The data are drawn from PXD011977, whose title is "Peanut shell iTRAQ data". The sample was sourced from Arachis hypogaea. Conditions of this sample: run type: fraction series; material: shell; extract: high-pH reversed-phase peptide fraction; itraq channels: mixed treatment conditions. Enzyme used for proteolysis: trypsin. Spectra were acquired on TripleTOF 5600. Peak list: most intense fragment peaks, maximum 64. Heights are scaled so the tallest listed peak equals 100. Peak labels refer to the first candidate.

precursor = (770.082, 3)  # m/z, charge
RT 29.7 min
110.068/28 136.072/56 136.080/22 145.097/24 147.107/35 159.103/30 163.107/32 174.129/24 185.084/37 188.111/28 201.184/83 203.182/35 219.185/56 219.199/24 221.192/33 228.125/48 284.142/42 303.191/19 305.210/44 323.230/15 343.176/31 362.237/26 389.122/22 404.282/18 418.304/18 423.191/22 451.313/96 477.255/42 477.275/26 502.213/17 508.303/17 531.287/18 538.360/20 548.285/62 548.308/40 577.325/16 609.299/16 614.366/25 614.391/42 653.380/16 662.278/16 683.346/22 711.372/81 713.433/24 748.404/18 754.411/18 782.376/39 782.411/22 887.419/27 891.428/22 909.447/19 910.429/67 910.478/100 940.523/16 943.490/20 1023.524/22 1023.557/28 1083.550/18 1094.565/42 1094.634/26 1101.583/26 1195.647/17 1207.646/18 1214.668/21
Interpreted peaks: 136.080 -> imm(Y) | 362.237 -> b1 | 451.313 -> y1 | 477.255 -> b2 | 548.308 -> b3 | 614.391 -> y2 | 711.372 -> b4 | 754.411 -> a5 | 782.411 -> b5 | 910.478 -> b6 | 943.490 -> y5 | 1023.557 -> b7 | 1083.550 -> y7-H2O | 1094.565 -> b8 | 1101.583 -> y7 | 1207.646 -> b9 | 1214.668 -> y8
First choice: (itraq8)-GN(deam)AYAQIAIGTDDVYK(itraq8)
Conf.: almost certain
Elemental formula: C89[13C]14H162N24[15N]2O33; Share of listed intensity explained: 33%; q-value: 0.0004; Order not fixed by the main ion series: G10-T11, D12-V14